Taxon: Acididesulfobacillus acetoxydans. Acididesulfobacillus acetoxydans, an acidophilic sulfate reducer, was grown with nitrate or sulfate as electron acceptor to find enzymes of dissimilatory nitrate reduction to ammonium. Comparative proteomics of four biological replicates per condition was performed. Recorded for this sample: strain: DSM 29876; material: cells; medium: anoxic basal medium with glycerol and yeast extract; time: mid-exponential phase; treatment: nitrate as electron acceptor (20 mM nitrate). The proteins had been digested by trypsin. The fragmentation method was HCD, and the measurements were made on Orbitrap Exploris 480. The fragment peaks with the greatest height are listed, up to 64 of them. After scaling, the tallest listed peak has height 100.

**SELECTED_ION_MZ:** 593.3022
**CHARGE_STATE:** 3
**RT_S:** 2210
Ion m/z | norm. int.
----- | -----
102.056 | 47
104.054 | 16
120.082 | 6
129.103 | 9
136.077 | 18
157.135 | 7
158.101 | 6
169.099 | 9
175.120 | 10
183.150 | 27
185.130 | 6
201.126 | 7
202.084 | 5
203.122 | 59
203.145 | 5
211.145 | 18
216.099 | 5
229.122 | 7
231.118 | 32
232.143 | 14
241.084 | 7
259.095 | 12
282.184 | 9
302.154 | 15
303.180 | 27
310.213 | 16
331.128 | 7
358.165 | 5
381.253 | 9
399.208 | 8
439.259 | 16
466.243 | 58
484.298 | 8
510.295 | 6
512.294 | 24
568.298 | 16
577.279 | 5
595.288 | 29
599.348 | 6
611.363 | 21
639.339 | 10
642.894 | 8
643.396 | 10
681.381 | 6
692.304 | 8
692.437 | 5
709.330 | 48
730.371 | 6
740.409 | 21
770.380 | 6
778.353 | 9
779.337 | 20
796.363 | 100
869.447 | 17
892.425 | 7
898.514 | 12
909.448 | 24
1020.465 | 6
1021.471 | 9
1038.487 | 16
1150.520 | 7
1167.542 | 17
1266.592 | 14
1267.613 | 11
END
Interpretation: MVAPIVEELSNEYAGR
Confidence in the match: confident, 99%
Calculated monoisotopic mass: 1776.8716 Da
Intensity explained: 88%
Bond coverage: 14 of 15
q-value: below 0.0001
Protein's organism: Acididesulfobacillus acetoxydans
Order not shown by the fragments: M1-V2
Labelled peaks: imm E (102.056) | imm M (104.054) | imm Y (136.077) | AP internal (169.099) | y1 (175.120) | PI-CO internal (183.150) | LS internal (201.126) | SN internal (202.084) | a2 (203.122) | PI internal (211.145) | VE internal (229.122) | b2 (231.118) | y2 (232.143) | EE-H2O internal (241.084) | EE internal (259.095) | API internal (282.184) | b3 (302.154) | y3 (303.180) | PIV internal (310.213) | SNE internal (331.128) | VEE internal (358.165) | VAPI internal (381.253) | b4 (399.208) | PIVE internal (439.259) | y4 (466.243) | a5 (484.298) | b5 (512.294) | PIVEE internal (568.298) | y5-H2O (577.279) | y5 (595.288) | b6 (611.363) | PIVEEL internal (681.381) | y6-NH3 (692.304) | y6 (709.330) | y13-NH3 2+ (730.371) | b7 (740.409) | y7-H2O (778.353) | y7-NH3 (779.337) | y7 (796.363) | b8 (869.447) | y8-NH3 (892.425) | y8 (909.448) | y9-NH3 (1021.471) | y9 (1038.487) | y10-NH3 (1150.520) | y10 (1167.542) | y11 (1266.592)